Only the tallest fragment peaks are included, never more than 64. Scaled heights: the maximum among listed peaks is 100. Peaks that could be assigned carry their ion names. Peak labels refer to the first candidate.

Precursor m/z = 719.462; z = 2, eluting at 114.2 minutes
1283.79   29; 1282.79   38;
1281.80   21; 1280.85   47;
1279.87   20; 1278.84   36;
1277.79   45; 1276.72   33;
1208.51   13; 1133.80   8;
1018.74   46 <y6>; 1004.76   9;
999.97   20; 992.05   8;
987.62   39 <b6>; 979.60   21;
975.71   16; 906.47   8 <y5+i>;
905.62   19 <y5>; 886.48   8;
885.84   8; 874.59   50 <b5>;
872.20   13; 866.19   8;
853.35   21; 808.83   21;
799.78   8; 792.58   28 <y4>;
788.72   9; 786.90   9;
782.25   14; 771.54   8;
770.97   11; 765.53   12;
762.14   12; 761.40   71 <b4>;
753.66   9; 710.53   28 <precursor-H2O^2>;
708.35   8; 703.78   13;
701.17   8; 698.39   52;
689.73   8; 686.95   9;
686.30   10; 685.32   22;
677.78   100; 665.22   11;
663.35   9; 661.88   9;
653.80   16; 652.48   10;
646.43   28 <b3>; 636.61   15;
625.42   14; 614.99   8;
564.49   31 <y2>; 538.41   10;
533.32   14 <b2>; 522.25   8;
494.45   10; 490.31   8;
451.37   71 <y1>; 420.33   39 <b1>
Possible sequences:
* [TMTpro]-DLLDLIK[TMTpro], probability 90%
PTMs: a TMTpro tag on the N-terminus and a TMTpro tag on K7 | Explained intensity: 35% | Backbone bonds with an ion: 6 of 6 | Precursor neutral mass: 1436.909 Da | Order not shown by the fragments: none

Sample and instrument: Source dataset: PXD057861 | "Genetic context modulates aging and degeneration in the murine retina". The sample derives from Mus musculus. The digestion used trypsin. Spectra were acquired by CID fragmentation; the instrument was Orbitrap Eclipse. Fragments were measured at unit resolution, so match them within 0.5 m/z.